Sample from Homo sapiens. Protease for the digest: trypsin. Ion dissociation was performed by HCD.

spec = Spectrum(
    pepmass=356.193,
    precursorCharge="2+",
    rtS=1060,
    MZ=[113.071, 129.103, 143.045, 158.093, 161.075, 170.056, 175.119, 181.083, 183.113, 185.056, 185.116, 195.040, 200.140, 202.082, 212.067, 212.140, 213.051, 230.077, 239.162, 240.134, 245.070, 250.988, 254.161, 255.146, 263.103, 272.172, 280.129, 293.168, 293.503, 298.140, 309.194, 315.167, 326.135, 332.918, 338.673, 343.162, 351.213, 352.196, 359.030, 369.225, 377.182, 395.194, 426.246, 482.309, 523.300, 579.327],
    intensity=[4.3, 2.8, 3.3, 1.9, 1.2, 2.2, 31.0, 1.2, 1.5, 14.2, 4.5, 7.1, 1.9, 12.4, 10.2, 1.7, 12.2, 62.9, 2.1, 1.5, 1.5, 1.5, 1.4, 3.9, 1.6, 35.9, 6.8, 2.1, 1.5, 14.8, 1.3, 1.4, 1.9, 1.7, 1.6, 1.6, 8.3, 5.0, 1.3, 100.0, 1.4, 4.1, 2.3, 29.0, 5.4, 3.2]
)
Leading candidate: DNLPPR
Assignment confidence: 90%
Next best: none close
PTMs: none; Calculated mass: 710.3711 Da; Intensity explained: 77%; From protein: Serine/threonine-protein kinase PAK 4 (PAK4, O96013); Residues: 529-534; Neutral mass: 710.371 Da; Order not shown by the fragments: D1-N2
Labelled peaks:
- y3, 369.225
- b2, 230.077
- y2, 272.172
- y1, 175.119
- y4, 482.309
- a2, 202.082
- b2-NH3, 213.051
- b2-H2O, 212.067
- y3-H2O, 351.213
- y3-NH3, 352.196
- y2-NH3, 255.146
- y5-NH3, 579.327
- b3-NH3, 326.135
- y1-NH3, 158.093
- b3, 343.162
- a3, 315.167
- y2-H2O, 254.161